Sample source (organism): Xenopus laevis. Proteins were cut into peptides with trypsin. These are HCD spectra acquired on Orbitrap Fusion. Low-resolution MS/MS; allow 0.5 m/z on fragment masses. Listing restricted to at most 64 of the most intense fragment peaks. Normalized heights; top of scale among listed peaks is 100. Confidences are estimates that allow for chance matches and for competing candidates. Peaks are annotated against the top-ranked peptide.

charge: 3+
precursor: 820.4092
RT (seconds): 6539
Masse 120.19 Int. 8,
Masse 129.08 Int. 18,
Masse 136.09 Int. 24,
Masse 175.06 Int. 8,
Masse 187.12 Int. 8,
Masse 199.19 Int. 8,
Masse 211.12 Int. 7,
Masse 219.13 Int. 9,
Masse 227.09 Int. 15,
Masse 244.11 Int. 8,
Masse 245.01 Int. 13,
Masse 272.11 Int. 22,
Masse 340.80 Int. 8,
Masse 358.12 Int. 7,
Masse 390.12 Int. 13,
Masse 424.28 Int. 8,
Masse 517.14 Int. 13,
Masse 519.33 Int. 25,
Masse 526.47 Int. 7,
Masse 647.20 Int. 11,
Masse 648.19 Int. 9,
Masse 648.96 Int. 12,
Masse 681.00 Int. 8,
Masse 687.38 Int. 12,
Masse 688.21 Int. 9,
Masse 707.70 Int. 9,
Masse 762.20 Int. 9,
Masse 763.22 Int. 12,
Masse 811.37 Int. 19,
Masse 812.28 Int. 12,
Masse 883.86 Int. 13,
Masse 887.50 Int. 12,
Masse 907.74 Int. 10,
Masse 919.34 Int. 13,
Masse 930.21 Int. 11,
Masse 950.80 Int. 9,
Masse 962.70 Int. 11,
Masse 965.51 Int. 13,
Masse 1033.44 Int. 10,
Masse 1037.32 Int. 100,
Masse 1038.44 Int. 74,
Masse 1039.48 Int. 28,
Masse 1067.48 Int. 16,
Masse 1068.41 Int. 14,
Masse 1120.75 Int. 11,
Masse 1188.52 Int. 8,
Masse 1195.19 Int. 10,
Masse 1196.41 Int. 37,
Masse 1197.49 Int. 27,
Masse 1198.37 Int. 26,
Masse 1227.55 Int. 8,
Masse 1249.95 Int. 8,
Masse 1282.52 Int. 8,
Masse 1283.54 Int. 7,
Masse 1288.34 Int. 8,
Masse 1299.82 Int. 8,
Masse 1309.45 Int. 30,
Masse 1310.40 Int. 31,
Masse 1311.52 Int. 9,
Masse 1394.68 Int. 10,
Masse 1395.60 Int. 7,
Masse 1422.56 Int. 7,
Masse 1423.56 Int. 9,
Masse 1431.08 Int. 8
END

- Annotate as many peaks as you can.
  175.06  y1
211.12  y3 2+
811.37  y6
1037.32  y8
519.33  y8 2+
647.20  b5
762.20  b6
1067.48  b9
1196.41  b10
1309.45  b11
1422.56  b12
517.14  y4-H2O
120.19  immonium F
136.09  immonium Y
812.28  y6 isotope
1038.44  y8 isotope
1197.49  b10 isotope
1310.40  b11 isotope

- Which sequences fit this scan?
  1) RVFIMDSCDELIPEYLNFVR - 99%

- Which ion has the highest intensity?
  The ion y8 gives the peak at m/z 1037.32; it corresponds to the last 8 residues (PEYLNFVR), charge 1+.